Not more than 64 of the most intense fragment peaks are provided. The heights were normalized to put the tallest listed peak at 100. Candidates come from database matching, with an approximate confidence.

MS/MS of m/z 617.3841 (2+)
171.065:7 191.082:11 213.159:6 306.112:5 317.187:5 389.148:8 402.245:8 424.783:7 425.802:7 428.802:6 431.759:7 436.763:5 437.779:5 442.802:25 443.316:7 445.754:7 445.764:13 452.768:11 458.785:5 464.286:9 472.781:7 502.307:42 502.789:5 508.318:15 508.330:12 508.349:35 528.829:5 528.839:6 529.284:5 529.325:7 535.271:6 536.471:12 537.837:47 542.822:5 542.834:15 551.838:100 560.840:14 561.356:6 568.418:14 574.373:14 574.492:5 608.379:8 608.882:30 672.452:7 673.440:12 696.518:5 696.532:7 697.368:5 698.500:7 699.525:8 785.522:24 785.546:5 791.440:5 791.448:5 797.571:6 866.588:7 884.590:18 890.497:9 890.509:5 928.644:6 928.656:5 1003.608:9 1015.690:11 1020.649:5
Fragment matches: a2 at 191.082 | y2-H2O at 213.159 | b3 at 306.112 | b4-H2O at 389.148 | b8-H2O^2+ at 436.763 | y4 at 443.316 | b8^2+ at 445.764 | b9^2+ at 502.307 | y9^2+ at 508.349 | b10-H2O^2+ at 542.834 | b10^2+ at 551.838 | precursor-H2O^2+ at 608.379 | precursor-NH3^2+ at 608.882 | y6 at 699.525 | b7 at 791.448 | b8 at 890.509 | y8 at 928.656 | b9 at 1003.608 | y9 at 1015.690
ID: SMSTKKKVLVL [secure]
Theoretical neutral mass: 1232.7526 Da
Precursor error: +0.8 ppm
Matched intensity: 44%
Bond coverage: 7 of 10
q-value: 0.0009
Source protein: Alpha-aminoadipic semialdehyde synthase, mitochondrial (Aass, Q99K67)
Residues: 476-486
Observed mass: 1232.754 Da
Order not fixed by the main ion series: S1-M2, T4-K5

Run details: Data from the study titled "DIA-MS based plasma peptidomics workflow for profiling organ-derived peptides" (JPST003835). The sample derives from Mus musculus. The sample: material: kidney; extract: endogenous peptide extract. Enzyme field: none; sample not digested. The instrument was timsTOF HT.